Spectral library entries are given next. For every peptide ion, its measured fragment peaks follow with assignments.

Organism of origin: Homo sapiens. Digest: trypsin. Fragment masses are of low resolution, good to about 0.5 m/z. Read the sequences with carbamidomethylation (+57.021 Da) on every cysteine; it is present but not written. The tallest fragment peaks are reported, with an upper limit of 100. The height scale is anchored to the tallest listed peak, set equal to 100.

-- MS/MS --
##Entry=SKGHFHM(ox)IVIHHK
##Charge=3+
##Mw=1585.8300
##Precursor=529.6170
| mass/charge | Abund | assignment |
| :--- | :--- | :--- |
| 129.04 | 100 | y1-18 |
| 130.03 | 15 |  |
| 147.08 | 17 | y1 |
| 156.13 | 8 |  |
| 173.07 | 6 |  |
| 175.08 | 16 |  |
| 195.14 | 12 |  |
| 198.09 | 6 | b2-18 |
| 199.07 | 7 | b2-17 |
| 201.15 | 6 |  |
| 209.12 | 7 |  |
| 216.15 | 16 | b2 |
| 237.15 | 10 |  |
| 258.15 | 15 |  |
| 266.15 | 20 | y2-18 |
| 267.08 | 8 |  |
| 272.15 | 8 |  |
| 275.11 | 8 |  |
| 284.14 | 26 | y2 |
| 285.14 | 9 |  |
| 333.62 | 14 |  |
| 342.12 | 7 |  |
| 347.66 | 16 | b6^2 |
| 348.14 | 7 |  |
| 375.17 | 13 |  |
| 389.19 | 13 |  |
| 403.32 | 8 |  |
| 415.12 | 9 |  |
| 415.59 | 8 |  |
| 420.10 | 6 |  |
| 421.23 | 45 | y3 |
| 422.16 | 7 | y3 13C |
| 424.85 | 8 |  |
| 431.72 | 6 |  |
| 441.20 | 10 |  |
| 441.68 | 9 |  |
| 447.23 | 6 | y7^2 |
| 452.06 | 7 |  |
| 463.71 | 17 |  |
| 477.74 | 6 | b8^2 |
| 478.09 | 10 |  |
| 479.16 | 10 |  |
| 481.01 | 7 |  |
| 487.28 | 8 |  |
| 495.29 | 7 |  |
| 495.89 | 7 |  |
| 500.14 | 7 |  |
| 500.58 | 9 |  |
| 501.14 | 6 |  |
| 502.24 | 15 |  |
| 502.86 | 7 |  |
| 506.33 | 8 |  |
| 508.20 | 26 |  |
| 508.60 | 33 |  |
| 509.23 | 12 |  |
| 512.42 | 6 |  |
| 512.83 | 7 |  |
| 513.22 | 8 |  |
| 515.67 | 6 | y8^2 |
| 516.26 | 11 |  |
| 517.77 | 9 |  |
| 518.24 | 12 | b9-18^2 |
| 520.18 | 7 |  |
| 520.65 | 7 |  |
| 521.23 | 17 |  |
| 523.59 | 40 | prec-18^3 |
| 524.05 | 32 |  |
| 527.22 | 17 | b9^2 |
| 534.25 | 19 | y4 |
| 557.29 | 12 | b5 |
| 589.25 | 8 | y9^2 |
| 593.26 | 9 |  |
| 611.39 | 6 |  |
| 615.35 | 6 | y5-18 |
| 625.72 | 6 |  |
| 629.27 | 8 |  |
| 630.37 | 7 |  |
| 633.28 | 26 | y5 |
| 642.31 | 6 |  |
| 652.42 | 6 | b11^2 |
| 654.31 | 27 |  |
| 654.87 | 16 |  |
| 657.20 | 7 |  |
| 657.89 | 9 | y10^2 |
| 661.22 | 6 |  |
| 666.32 | 6 |  |
| 686.22 | 24 | y11^2 |
| 686.75 | 21 |  |
| 687.25 | 12 |  |
| 694.27 | 10 | b6 |
| 697.91 | 10 |  |
| 729.70 | 9 |  |
| 730.26 | 9 |  |
| 742.18 | 7 |  |
| 746.34 | 15 | y6 |
| 749.26 | 6 |  |
| 829.35 | 11 |  |
| 830.46 | 7 |  |
| 893.29 | 6 |  |
| 1166.50 | 8 | b10 |
Conf.: secure, 99%

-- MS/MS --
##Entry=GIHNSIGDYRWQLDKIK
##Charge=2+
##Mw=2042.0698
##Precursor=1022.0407
| mass/charge | Abund | assignment |
| :--- | :--- | :--- |
| 147.14 | 19 | y1 |
| 173.15 | 23 |  |
| 175.10 | 23 |  |
| 199.15 | 23 |  |
| 204.05 | 22 |  |
| 226.23 | 24 |  |
| 227.16 | 51 |  |
| 230.12 | 35 |  |
| 241.19 | 22 |  |
| 242.15 | 19 |  |
| 244.13 | 23 |  |
| 252.10 | 38 |  |
| 260.26 | 33 | y2 |
| 290.16 | 52 | b3-18 |
| 308.15 | 100 | b3 |
| 315.18 | 26 |  |
| 325.19 | 26 |  |
| 339.15 | 17 |  |
| 343.26 | 24 |  |
| 357.22 | 19 |  |
| 388.28 | 75 | y3 |
| 389.18 | 19 | y3 13C |
| 416.13 | 17 |  |
| 422.25 | 40 | b4 |
| 491.23 | 26 | b5-18 |
| 503.30 | 26 | y4 |
| 509.22 | 61 | b5 |
| 544.24 | 54 | y8^2 |
| 545.25 | 21 |  |
| 562.18 | 18 |  |
| 594.24 | 18 | a6 |
| 604.23 | 30 | b6-18 |
| 605.28 | 17 |  |
| 616.40 | 19 | y5 |
| 622.30 | 33 | b6 |
| 624.20 | 21 |  |
| 625.28 | 48 | y9^2 |
| 626.24 | 34 |  |
| 643.27 | 41 |  |
| 679.28 | 19 | b7 |
| 711.36 | 20 | y11^2 |
| 743.19 | 21 |  |
| 743.68 | 21 |  |
| 770.84 | 19 | b13^2 |
| 771.37 | 22 |  |
| 794.30 | 65 | b8 |
| 807.37 | 49 |  |
| 807.98 | 20 |  |
| 828.54 | 65 | b14^2 |
| 851.41 | 28 |  |
| 852.39 | 26 |  |
| 862.41 | 27 |  |
| 869.28 | 61 |  |
| 870.41 | 32 |  |
| 871.37 | 18 |  |
| 875.32 | 17 |  |
| 883.98 | 31 |  |
| 892.39 | 77 | b15^2 |
| 892.92 | 54 |  |
| 893.47 | 22 |  |
| 909.04 | 19 |  |
| 919.60 | 22 |  |
| 920.48 | 21 |  |
| 928.18 | 32 |  |
| 934.96 | 24 |  |
| 936.83 | 47 |  |
| 937.38 | 70 |  |
| 939.85 | 29 |  |
| 940.44 | 59 |  |
| 940.94 | 23 |  |
| 948.91 | 73 | b16^2 |
| 949.46 | 77 |  |
| 958.37 | 17 |  |
| 990.41 | 25 |  |
| 1004.36 | 36 |  |
| 1004.98 | 36 |  |
| 1012.47 | 20 |  |
| 1012.93 | 44 | prec-18^2 |
| 1013.48 | 93 |  |
| 1014.11 | 77 |  |
| 1086.51 | 18 | y8 |
| 1162.47 | 33 |  |
| 1249.65 | 94 | y9 |
| 1250.58 | 50 | y9 13C |
| 1275.58 | 20 |  |
| 1348.51 | 18 |  |
| 1362.62 | 17 |  |
| 1421.70 | 59 | y11 |
| 1422.63 | 36 | y11 13C |
| 1476.61 | 24 |  |
| 1512.63 | 18 |  |
| 1513.61 | 17 |  |
| 1534.70 | 22 | y12 |
| 1535.71 | 20 | y12 13C |
| 1621.72 | 41 | y13 |
| 1622.73 | 25 | y13 13C |
| 1655.65 | 52 | b14 |
| 1656.69 | 58 | b14 13C |
| 1735.76 | 52 | y14 |
| 1736.77 | 32 | y14 13C |
Conf.: secure, 99%